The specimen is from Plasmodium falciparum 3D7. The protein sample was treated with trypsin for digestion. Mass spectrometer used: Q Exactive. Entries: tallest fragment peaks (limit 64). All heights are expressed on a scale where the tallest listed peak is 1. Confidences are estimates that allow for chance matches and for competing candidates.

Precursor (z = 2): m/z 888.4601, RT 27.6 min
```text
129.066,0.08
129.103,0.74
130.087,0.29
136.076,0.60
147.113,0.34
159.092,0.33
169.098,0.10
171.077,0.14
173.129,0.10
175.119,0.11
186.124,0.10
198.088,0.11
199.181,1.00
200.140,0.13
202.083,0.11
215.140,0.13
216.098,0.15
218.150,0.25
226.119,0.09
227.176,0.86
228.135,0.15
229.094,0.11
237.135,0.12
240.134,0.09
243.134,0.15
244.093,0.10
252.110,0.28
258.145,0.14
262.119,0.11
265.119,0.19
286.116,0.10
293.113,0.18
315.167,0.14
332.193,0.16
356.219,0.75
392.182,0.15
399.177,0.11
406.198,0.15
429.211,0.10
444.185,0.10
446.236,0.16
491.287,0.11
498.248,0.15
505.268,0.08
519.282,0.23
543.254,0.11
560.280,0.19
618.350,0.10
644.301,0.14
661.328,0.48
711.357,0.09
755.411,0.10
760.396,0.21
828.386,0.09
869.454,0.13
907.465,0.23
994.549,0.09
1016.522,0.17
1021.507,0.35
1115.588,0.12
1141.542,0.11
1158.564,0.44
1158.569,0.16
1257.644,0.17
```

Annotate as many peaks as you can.
y1 = 147.113, y2 = 218.150, y3 = 332.193, y4 = 446.236, y5 = 560.280, y6 = 661.328, y7 = 760.396, y8 = 907.465, y9 = 1021.507, y10 = 1158.564, y11 = 1257.644, b2 = 227.176, b3 = 356.219, b4 = 519.282, b5 = 618.350, b6 = 755.411, b7 = 869.454, b8 = 1016.522, b9 = 1115.588, y1-H2O = 129.103, y1-NH3 = 130.087, y2-H2O = 200.140, y3-NH3 = 315.167, y4-NH3 = 429.211, y5-NH3 = 543.254, y6-NH3 = 644.301, y10-NH3 = 1141.542, a2 = 199.181, a4 = 491.287, internal TN-H2O = 198.088, internal IE-CO = 215.140, internal TN = 216.098, internal NN = 229.094, internal VH = 237.135, internal IE = 243.134, internal HN = 252.110, internal NF = 262.119, internal EY-CO = 265.119, internal EY = 293.113, internal EYV = 392.182, internal HNF = 399.177, internal IEY = 406.198, internal TNNN = 444.185, internal VHNF = 498.248, internal IEYV = 505.268, imm(Y) = 136.076

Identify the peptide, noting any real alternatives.
1. LIEYVHNFVTNNNAK	99%

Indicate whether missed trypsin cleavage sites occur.
Missed sites: 0.

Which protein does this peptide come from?
Pre-rRNA-processing protein TSR2, putative (PF3D7_0106400, Q8I278), residues 44 to 58.